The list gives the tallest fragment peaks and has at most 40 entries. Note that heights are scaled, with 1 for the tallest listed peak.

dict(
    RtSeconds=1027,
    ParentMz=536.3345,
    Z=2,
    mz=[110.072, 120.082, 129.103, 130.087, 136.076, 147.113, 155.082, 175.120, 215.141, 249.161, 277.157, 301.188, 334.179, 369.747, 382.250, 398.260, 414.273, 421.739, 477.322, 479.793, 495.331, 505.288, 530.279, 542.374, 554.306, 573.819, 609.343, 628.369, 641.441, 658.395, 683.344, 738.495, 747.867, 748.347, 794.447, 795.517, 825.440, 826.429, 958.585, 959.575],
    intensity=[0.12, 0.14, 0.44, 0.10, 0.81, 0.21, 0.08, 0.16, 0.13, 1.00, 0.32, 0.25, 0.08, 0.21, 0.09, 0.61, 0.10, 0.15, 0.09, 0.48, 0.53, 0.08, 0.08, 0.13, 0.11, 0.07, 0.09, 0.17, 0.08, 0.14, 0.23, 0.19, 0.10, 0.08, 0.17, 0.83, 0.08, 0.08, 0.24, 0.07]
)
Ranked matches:
1) IYGPVKLPGK: 99%
Mods: none
Share of listed intensity explained: 70%
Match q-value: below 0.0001
Protein match: Sulphite reductase, subunit A (DEACI_4025, A0A8S0WIA2)
Protein's organism: Acididesulfobacillus acetoxydans
Neutral mass: 1070.654 Da
Interpreted peaks: 129.103: y1-H2O | 130.087: y1-NH3 | 136.076: imm(Y) | 147.113: y1 | 155.082: int GP | 249.161: a2 | 277.157: b2 | 301.188: y3 | 334.179: b3 | 369.747: y7++ | 382.250: int GPVK | 398.260: y8++ | 414.273: y4 | 479.793: y9++ | 542.374: y5 | 641.441: y6 | 658.395: b6 | 738.495: y7 | 795.517: y8 | 958.585: y9

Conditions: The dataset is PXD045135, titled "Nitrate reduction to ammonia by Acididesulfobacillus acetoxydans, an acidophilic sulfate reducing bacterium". Biological source: Acididesulfobacillus acetoxydans. The sample: strain: DSM 29876; material: cells; medium: anoxic basal medium with glycerol and yeast extract; time: mid-exponential phase; treatment: nitrate as electron acceptor (20 mM nitrate). The peptides come from proteins digested with trypsin. The measurements used Orbitrap Exploris 480 as the mass spectrometer and HCD for fragmentation.